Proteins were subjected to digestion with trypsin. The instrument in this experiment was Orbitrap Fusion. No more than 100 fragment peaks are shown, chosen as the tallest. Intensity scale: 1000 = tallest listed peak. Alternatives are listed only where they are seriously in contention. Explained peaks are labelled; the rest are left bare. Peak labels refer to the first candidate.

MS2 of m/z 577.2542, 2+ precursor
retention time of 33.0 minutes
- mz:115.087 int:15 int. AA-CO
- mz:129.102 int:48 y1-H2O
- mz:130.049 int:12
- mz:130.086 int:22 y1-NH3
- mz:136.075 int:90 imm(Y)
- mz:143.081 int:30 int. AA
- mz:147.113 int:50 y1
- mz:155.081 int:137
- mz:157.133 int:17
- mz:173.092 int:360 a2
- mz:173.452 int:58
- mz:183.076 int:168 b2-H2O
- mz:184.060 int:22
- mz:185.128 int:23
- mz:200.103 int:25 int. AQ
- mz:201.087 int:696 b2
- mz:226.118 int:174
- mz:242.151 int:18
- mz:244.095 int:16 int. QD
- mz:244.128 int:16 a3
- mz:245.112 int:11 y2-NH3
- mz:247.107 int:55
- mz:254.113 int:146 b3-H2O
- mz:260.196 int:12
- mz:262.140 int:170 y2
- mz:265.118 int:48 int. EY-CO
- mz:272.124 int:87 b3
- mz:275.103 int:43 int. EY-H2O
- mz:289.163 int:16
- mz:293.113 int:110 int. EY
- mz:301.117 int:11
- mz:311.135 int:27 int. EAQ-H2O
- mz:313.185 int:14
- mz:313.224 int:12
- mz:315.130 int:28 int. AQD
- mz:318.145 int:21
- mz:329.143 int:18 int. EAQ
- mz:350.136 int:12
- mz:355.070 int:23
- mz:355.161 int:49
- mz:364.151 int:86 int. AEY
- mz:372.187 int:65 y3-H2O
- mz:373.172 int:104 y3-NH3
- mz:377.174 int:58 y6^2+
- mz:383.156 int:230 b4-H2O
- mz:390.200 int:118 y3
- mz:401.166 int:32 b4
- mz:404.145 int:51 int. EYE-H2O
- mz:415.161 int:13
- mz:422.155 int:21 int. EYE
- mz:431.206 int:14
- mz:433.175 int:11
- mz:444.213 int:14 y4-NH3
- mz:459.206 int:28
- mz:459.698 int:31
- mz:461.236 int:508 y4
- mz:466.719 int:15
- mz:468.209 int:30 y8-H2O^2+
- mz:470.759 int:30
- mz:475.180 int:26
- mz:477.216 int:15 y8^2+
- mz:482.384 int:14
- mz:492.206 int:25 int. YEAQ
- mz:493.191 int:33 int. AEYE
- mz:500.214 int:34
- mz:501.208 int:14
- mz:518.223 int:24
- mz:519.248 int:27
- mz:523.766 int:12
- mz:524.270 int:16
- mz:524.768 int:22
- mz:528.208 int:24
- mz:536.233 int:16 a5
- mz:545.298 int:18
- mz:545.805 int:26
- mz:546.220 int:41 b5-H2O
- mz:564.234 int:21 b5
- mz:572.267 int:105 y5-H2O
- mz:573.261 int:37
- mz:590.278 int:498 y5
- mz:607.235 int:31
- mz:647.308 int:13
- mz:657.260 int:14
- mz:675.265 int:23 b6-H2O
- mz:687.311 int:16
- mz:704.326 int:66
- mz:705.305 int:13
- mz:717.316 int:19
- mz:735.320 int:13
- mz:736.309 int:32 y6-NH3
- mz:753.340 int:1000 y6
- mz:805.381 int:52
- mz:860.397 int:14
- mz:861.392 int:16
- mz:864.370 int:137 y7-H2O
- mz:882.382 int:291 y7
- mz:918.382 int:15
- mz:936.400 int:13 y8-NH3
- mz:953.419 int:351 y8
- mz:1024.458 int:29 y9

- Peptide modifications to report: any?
  The answer is no.

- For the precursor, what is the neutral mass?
  1152.494 Da, which is the difference m/z − 1.00728 multiplied by 2.

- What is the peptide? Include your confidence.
  EAAEYEAQDK [99%]

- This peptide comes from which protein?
  Chaperone protein DnaK (dnaK, A0A3E2VLI7, Enterocloster citroniae), residues 491 to 500 (shared; other genes: 2).